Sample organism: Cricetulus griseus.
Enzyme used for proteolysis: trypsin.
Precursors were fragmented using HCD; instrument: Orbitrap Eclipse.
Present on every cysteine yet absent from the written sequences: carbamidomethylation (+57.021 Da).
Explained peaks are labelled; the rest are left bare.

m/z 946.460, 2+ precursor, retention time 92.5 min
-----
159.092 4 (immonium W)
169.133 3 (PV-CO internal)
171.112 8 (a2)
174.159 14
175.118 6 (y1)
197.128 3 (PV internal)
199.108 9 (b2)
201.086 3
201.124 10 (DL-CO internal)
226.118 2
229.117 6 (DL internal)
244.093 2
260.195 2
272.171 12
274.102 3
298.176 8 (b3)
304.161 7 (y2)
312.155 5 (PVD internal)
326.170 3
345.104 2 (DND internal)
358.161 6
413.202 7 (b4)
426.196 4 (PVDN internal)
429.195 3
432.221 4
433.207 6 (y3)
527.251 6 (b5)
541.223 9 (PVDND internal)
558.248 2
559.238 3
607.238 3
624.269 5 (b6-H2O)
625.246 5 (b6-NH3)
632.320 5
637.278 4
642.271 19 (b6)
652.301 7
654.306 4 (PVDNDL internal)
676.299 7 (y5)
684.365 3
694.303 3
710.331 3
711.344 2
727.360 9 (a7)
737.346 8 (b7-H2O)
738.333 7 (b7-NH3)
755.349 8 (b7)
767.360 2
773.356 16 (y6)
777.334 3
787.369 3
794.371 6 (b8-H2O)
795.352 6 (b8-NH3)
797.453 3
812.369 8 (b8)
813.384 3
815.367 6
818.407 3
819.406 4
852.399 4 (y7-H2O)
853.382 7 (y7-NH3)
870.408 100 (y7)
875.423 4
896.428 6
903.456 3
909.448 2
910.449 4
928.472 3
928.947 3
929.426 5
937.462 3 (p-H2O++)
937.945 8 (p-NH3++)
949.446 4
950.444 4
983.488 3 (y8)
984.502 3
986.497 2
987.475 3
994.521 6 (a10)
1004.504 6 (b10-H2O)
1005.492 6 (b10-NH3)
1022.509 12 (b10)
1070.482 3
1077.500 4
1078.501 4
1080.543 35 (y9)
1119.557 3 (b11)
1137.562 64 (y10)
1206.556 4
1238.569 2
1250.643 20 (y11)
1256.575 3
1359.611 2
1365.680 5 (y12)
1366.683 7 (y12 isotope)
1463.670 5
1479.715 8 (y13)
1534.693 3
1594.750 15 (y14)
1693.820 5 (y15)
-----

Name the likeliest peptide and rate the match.
TPVDNDLGPLPPGWEER (99%)

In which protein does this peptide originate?
E3 ubiquitin-protein ligase (Nedd4, A0A9J7FSC3), residues 451 to 467 (shared; other genes: 1).